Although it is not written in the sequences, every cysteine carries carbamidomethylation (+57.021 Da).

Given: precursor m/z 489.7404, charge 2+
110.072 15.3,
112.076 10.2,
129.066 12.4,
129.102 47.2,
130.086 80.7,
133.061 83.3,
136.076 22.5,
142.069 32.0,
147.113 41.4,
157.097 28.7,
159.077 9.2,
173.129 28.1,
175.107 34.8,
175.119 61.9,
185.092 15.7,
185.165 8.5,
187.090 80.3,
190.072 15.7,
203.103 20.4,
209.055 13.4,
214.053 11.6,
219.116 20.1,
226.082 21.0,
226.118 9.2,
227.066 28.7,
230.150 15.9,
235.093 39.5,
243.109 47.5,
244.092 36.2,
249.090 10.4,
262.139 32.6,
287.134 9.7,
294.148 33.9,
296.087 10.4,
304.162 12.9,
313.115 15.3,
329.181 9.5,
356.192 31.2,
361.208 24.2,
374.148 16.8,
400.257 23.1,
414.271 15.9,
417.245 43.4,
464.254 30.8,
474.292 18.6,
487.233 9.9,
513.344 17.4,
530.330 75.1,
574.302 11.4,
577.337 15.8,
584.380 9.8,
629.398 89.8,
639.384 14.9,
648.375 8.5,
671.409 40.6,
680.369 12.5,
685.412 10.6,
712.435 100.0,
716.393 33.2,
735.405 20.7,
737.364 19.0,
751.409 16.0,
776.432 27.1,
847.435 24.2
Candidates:
* MMNQLVDK, firm
Chemical formula: C40H71N11O13S2
Calculated mass: 977.4674 Da
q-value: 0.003
Precursor neutral mass: 977.466 Da
Peptide ends: one end was not made by the enzyme
Order not fixed by the main ion series: N3-Q4
Peak labels:
129.102 → y1-H2O
130.086 → y1-NH3
147.113 → y1
235.093 → a2
262.139 → y2
361.208 → y3
474.292 → y4
716.393 → y6
847.435 → y7

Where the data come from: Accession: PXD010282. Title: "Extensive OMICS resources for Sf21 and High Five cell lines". Species in the dataset: Spodoptera frugiperda and Trichoplusia ni. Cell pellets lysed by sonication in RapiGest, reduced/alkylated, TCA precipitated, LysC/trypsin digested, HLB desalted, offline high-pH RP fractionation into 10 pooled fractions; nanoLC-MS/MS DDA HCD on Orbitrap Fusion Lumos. Sample conditions: strain: Sf21; material: cells; extract: tryptic peptides, high pH reversed-phase prefractionated; method: MaxQuant Andromeda peak list, HCD FTMS. Digestion of the proteins employed trypsin. Fragment m/z values are singly charged equivalents where a charge could be assigned, and as recorded otherwise.